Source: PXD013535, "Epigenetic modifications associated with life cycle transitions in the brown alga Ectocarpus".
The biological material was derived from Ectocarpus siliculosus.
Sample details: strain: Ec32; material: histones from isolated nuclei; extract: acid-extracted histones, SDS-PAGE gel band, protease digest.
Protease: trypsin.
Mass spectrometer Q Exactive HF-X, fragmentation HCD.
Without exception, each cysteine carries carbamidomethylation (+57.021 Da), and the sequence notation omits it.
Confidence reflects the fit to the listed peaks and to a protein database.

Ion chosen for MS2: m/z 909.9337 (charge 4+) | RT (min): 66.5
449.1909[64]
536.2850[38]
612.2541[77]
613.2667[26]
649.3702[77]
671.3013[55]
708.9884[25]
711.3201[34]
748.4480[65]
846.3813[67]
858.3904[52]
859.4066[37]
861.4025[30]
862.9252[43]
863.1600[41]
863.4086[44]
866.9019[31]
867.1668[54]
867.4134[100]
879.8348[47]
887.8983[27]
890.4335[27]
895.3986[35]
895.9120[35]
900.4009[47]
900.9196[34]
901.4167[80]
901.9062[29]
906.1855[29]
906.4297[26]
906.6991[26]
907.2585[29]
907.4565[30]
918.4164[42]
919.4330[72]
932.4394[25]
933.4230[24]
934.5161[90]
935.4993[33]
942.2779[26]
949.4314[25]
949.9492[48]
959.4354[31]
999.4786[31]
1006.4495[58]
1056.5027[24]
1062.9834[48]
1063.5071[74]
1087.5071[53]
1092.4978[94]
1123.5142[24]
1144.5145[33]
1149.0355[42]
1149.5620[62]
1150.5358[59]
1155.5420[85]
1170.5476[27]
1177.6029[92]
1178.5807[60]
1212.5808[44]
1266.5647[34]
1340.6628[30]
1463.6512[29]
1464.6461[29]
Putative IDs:
1. TAPSDSRFPTVNQANHCWNLYNEWVLCTKK | 0.90
Monoisotopic mass: 3635.7038 Da
Intensity explained: 22%
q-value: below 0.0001
Protein: Cytochrome c oxidase subunit 6b (COX6b, D8LG10)
Location: 10-39
Protein's organism: Ectocarpus siliculosus
Neutral mass: 3635.706 Da
Fragment matches:
536.2850  y4
649.3702  y5
748.4480  y6
933.4230  b17-H2O++
934.5161  y7
1092.4978  b19++
1149.0355  b20++
1155.5420  y28+++
1177.6029  y9
1340.6628  y10